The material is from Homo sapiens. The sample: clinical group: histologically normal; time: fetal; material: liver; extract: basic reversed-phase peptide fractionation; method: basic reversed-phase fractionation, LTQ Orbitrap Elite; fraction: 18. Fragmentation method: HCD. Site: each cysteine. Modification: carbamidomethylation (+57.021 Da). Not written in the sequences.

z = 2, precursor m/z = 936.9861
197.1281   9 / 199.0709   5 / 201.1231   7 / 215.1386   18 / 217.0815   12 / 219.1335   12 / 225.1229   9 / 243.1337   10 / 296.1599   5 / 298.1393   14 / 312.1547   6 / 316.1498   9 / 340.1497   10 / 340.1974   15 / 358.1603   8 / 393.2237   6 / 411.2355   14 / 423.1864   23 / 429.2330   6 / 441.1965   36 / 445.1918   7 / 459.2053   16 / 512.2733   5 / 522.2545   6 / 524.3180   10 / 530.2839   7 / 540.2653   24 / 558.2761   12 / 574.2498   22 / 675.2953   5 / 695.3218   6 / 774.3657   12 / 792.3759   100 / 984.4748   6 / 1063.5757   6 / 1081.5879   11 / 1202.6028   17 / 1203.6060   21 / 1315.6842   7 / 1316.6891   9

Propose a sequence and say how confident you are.
EIDTVLPNKAPPTYDTV
Estimated probability: 0.99

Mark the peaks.
- 199.0709: int(DT-H2O)
- 201.1231: y2-H2O
- 215.1386: a2
- 217.0815: int(DT)
- 219.1335: y2
- 225.1229: b2-H2O
- 243.1337: b2
- 296.1599: int(PPT)
- 316.1498: y3-H2O
- 340.1497: b3-H2O
- 340.1974: int(PNK)
- 358.1603: b3
- 411.2355: int(PNKA)
- 429.2330: int(IDTV)
- 441.1965: b4-H2O
- 459.2053: b4
- 530.2839: a5
- 540.2653: b5-H2O
- 558.2761: b5
- 574.2498: int(PPTYD)
- 675.2953: int(PPTYDT)
- 695.3218: y6
- 774.3657: y7-H2O
- 792.3759: y7
- 1063.5757: b10-H2O
- 1081.5879: b10
- 1202.6028: y11
- 1203.6060: y11 iso1
- 1315.6842: y12
- 1316.6891: y12 iso1

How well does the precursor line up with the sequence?
The calculated value is m/z 936.9831, and the resulting error is +3.2 ppm.

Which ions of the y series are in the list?
y2, y6, y7, y11 and y12.

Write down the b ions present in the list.
b2, b3, b4, b5 and b10.

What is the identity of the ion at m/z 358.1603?
Peak m/z 358.1603 -> b3: the first 3 residues (EID), charge 1+.